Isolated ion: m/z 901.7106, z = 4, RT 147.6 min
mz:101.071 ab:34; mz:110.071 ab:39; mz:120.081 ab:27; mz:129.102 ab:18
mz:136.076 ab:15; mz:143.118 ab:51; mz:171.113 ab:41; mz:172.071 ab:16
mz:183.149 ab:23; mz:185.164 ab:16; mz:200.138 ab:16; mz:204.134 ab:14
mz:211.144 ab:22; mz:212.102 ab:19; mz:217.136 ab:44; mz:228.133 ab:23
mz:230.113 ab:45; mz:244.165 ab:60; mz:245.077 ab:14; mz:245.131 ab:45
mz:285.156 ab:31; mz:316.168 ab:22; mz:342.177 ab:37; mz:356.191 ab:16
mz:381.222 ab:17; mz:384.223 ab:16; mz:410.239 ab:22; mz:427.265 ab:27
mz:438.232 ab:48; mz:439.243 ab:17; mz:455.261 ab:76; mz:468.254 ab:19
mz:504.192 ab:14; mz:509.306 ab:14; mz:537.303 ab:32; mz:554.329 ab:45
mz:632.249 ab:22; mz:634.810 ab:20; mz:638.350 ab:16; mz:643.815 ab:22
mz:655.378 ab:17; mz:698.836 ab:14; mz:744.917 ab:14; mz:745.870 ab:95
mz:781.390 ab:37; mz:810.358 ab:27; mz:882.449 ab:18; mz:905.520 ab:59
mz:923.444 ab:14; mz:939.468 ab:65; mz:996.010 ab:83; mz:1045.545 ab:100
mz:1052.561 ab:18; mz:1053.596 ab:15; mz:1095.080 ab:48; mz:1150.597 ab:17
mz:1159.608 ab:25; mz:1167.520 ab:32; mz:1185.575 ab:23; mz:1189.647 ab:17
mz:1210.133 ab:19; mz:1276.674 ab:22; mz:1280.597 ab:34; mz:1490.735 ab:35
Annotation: {"immonium Q": 101.07, "immonium H": 110.07, "immonium F": 120.08, "y1-H2O": 129.10, "a2": 143.12, "b2": 171.11, "int. GN": 172.07, "a3": 200.14, "int. PN": 212.10, "b3": 228.13, "int. QT": 230.11, "y2": 244.17, "int. DE": 245.08, "int. GNI": 285.16, "b4": 342.18, "y3": 381.22, "int. VGNI": 384.22, "a5": 427.27, "b5-NH3": 438.23, "b5": 455.26, "y4": 468.25, "b6-NH3": 537.30, "b6": 554.33, "b7-NH3": 638.35, "b7": 655.38, "y13++": 744.92, "y15++": 882.45, "y8": 905.52, "y16++": 939.47, "y17++": 996.01, "y18++": 1045.55, "y19++": 1095.08, "y20-H2O++": 1150.60, "y20++": 1159.61, "b12": 1185.58, "y10": 1189.65, "y21++": 1210.13, "y11": 1276.67}
Proposed peptide: AVGNIVTGTDEQTQ[Deamidated]VVLNC[Carbamidomethyl]DVLSHFPNLLSHPK 90% or AVGNIVTGTDEQTQVVLNC[Carbamidomethyl]DVLSHFPNLLSHPK selected as M+1 10%
Formula: C157H251N43O52S; Precursor mass error: +2.6 ppm; Share of listed intensity explained: 66%; Bonds covered: 20 of 32; Organism: Homo sapiens; Measured neutral mass: 3602.813 Da; Residues whose order the peaks leave open: A1-V2, G8-Q12, C19-D20, V21-L22, H24-F25, P26-L29, P32-K33

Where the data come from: Species of origin: Homo sapiens. Sample conditions: strain: primary erythroid progenitor (CFU-E) cells; material: whole cell lysate; clinical group: healthy donor; treatment: unstimulated, growth factor deprived; method: label-free LC-MS/MS, Q Exactive. Protein cleavage by trypsin. Fragmentation method: HCD.